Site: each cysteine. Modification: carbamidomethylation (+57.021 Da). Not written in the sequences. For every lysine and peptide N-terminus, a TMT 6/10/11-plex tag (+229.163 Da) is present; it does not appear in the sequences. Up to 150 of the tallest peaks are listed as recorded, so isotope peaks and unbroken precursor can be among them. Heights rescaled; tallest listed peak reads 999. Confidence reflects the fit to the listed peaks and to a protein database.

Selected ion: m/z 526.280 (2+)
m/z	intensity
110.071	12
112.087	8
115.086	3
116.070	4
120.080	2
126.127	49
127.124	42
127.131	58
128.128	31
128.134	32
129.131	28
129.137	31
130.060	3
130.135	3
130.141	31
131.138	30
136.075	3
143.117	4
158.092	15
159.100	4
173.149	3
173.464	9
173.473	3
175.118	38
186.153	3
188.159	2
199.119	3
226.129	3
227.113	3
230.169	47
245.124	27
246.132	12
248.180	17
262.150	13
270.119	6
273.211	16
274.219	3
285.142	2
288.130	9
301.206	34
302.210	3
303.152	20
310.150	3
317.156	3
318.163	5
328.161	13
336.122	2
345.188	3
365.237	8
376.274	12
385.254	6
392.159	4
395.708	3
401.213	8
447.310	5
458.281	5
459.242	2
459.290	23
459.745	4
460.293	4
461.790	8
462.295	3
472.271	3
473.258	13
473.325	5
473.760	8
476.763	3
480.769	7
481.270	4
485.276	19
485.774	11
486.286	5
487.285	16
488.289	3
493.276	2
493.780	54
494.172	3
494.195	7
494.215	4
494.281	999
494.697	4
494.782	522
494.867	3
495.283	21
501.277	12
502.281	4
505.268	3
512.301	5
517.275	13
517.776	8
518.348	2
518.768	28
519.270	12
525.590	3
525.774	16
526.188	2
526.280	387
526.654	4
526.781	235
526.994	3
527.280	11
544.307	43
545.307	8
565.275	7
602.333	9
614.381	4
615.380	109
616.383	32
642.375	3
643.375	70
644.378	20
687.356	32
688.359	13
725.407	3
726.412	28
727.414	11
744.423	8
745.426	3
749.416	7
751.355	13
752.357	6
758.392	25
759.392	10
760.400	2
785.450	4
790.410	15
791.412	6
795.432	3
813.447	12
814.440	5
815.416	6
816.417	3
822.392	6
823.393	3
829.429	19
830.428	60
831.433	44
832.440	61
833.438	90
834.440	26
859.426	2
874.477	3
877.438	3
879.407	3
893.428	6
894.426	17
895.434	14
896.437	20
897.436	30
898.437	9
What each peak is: 175.12 y_1, 262.15 y_2, 565.28 y_5, 751.36 y_6, 301.21 b_1, 487.29 b_2, 544.31 b_3, 643.38 b_4, 790.41 b_5, 877.44 b_6, 158.09 y_1-NH3, 245.12 y_2-NH3, 345.19 y_3-CH4SO, 392.16 y_3-NH3, 501.28 y_5-CH4SO, 687.36 y_6-CH4SO, 726.41 b_5-CH4SO, 813.45 b_6-CH4SO, 859.43 b_6-H2O, 273.21 a_1, 459.29 a_2, 615.38 a_4, 494.28 parent-CH4SO 2+, 517.28 parent-H2O 2+, 526.28 parent 2+, 112.09 Imm-R-NH3, 230.17 intact tag, 126.13 reporter, 127.12 reporter, 127.13 reporter, 128.13 reporter, 128.13 reporter, 129.13 reporter, 129.14 reporter, 130.14 reporter, 130.14 reporter, 131.14 reporter, 302.21 b_1 isotope, 460.29 a_2 isotope, 488.29 b_2 isotope, 494.78 parent-CH4SO 2+ isotope, 495.28 parent-CH4SO 2+ 2nd isotope, 502.28 y_5-CH4SO isotope, 517.78 parent-H2O 2+ isotope, 526.78 parent 2+ isotope, 527.28 parent 2+ 2nd isotope, 545.31 b_3 isotope, 616.38 a_4 isotope, 644.38 b_4 isotope, 688.36 y_6-CH4SO isotope, 727.41 b_5-CH4SO isotope, 752.36 y_6 isotope, 791.41 b_5 isotope
Shortlist:
1. AWGVM[Oxidation]SR (confidence 0.99)
Modifications: oxidation on M5
Backbone bonds with an ion: 6 of 6
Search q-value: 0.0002
From protein: Putative guanine nucleotide-binding protein (CTHT_0047160, G0S9U0)
Protein positions: 309-315
Observed mass: 1050.545 Da

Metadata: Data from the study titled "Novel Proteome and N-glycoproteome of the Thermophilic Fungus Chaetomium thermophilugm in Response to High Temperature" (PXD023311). This one is from Thermochaetoides thermophila. The sample: strain: CGMCC 3.17990; material: mycelium; medium: CCM medium; time: 3 days growth; temperature: 30, 50 and 55 °C mixed in one TMT set; fraction: 14. Enzyme: trypsin. Spectra were acquired by HCD fragmentation; the instrument was Q Exactive Plus.